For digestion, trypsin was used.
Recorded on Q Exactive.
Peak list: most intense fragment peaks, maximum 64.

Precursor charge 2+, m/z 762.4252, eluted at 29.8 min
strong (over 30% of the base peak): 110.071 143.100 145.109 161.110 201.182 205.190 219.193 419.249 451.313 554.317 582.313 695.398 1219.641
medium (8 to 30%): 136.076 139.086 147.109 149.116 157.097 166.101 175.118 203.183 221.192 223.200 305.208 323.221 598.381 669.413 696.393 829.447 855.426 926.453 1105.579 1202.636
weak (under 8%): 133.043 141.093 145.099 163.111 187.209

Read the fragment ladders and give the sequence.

For precursor m/z 762.4252 and charge 2+: neutral mass 1522.836 Da.

y ladder as read from the C-terminus, with water plus a proton (19.018) as the base:
y1 451.313: +432.295 = K(+304.21)
y2 598.381: +147.068 = F
y3 669.413: +71.032 = A
y4 829.447: +160.034 = C(+57.02)
Mass difference, last y ion to MH+: 694.40 = a gap that this step does not resolve

Stepping through the b ions from the N-terminus, beginning from a proton (1.007):
b1 419.249: +418.242 = N with the terminal +304.21
b2 582.313: +163.064 = Y
b3 695.398: +113.085 = L/I
b4 855.426: +160.028 = C(+57.02)
b5 926.453: +71.027 = A
Last b -> MH+ - H2O (whole peptide): 579.38 = perhaps F + K(+304.21) (order unknown)

The peptide matched here is [iTRAQ8plex]-NYIC[Carbamidomethyl]AFK[iTRAQ8plex]; its mass is calculated as 1522.843 Da. Caveat: nothing in these steps tells L from I.

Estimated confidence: 99%
Ion assignments: {"immonium C(cam)": 133.04, "immonium Y": 136.08, "tag ion": 305.21, "b1": 419.25, "y1": 451.31, "a2": 554.32, "b2": 582.31, "y2": 598.38, "y3": 669.41, "b3": 695.40, "y4": 829.45, "b4": 855.43, "b5": 926.45}